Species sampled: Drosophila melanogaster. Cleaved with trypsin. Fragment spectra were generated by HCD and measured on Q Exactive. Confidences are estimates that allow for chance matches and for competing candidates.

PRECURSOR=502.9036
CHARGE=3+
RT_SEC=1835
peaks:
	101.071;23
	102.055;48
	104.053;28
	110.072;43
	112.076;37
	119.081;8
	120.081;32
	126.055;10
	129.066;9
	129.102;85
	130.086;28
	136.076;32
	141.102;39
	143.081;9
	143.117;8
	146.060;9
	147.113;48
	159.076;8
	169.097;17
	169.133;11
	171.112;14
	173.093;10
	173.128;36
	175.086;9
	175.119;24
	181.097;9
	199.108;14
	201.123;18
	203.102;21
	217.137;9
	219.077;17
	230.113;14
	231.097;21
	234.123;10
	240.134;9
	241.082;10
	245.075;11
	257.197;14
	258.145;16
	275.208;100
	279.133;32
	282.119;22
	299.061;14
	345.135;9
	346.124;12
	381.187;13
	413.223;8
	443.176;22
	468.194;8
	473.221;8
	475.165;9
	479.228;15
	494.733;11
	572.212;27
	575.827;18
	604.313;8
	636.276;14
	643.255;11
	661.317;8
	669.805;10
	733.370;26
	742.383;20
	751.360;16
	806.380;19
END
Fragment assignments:
* 102.06 = imm(E)
* 129.10 = y1-H2O
* 130.09 = y1-NH3
* 141.10 = a2
* 147.11 = y1
* 169.10 = b2
* 257.20 = y2-H2O
* 275.21 = y2
* 346.12 = internal-TED
* 443.18 = internal-PTED
* 475.17 = internal-TEDE
* 604.31 = y4-H2O
* 643.26 = b6
* 669.81 = y10^2+
* 751.36 = y5
Candidates, best first:
* APTEDEIEEW(+31.99)KK, probability 0.40
* something else, probability 0.60
Neutral mass: 1505.689 Da